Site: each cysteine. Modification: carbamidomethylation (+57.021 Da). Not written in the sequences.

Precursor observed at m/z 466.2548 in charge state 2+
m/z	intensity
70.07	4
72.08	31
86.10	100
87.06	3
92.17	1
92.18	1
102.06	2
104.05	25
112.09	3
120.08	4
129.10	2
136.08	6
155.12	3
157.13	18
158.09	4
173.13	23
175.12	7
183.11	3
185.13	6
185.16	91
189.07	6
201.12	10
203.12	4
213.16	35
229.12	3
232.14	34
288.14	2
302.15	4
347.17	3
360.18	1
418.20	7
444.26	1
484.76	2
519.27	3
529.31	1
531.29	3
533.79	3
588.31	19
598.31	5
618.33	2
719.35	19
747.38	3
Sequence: LVMGLADGR
Assignment confidence: confident, 99%
Runners-up: none
Mods: none
Chemical formula: C39H70N12O12S
Cleavages seen: 7 of 8
From protein: 3-hydroxydecanoyl-[acyl-carrier-protein] dehydratase (fabA, B6ELS3)
Location: 139-147
Observed mass: 930.495 Da
Stretches of unproven order: L1-V2
Peak assignments:
70.07	4	unassigned
72.08	31	Imm-V
86.10	100	Imm-L/I
87.06	3	unassigned
92.17	1	unassigned
92.18	1	unassigned
102.06	2	unassigned
104.05	25	Imm-M
112.09	3	Imm-R-NH3
120.08	4	unassigned
129.10	2	unassigned
136.08	6	unassigned
155.12	3	unassigned
157.13	18	int LA-CO
158.09	4	y1-NH3
173.13	23	unassigned
175.12	7	y1
183.11	3	unassigned
185.13	6	int LA
185.16	91	a2
189.07	6	int MG
201.12	10	unassigned
203.12	4	unassigned
213.16	35	b2
229.12	3	unassigned
232.14	34	y2
288.14	2	int VMG
302.15	4	int MGL
347.17	3	y3
360.18	1	y7++
418.20	7	y4
444.26	1	unassigned
484.76	2	unassigned
519.27	3	unassigned
529.31	1	unassigned
531.29	3	y5
533.79	3	unassigned
588.31	19	y6
598.31	5	unassigned
618.33	2	unassigned
719.35	19	y7
747.38	3	unassigned

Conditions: Origin (species): Aliivibrio salmonicida LFI1238. Conditions of this sample: strain: LFI1238; medium: minimal medium with 1% beta-chitin as sole carbon source; time: mid-exponential phase. Digestion of the proteins employed trypsin. Recorded with HCD fragmentation (instrument: Q Exactive).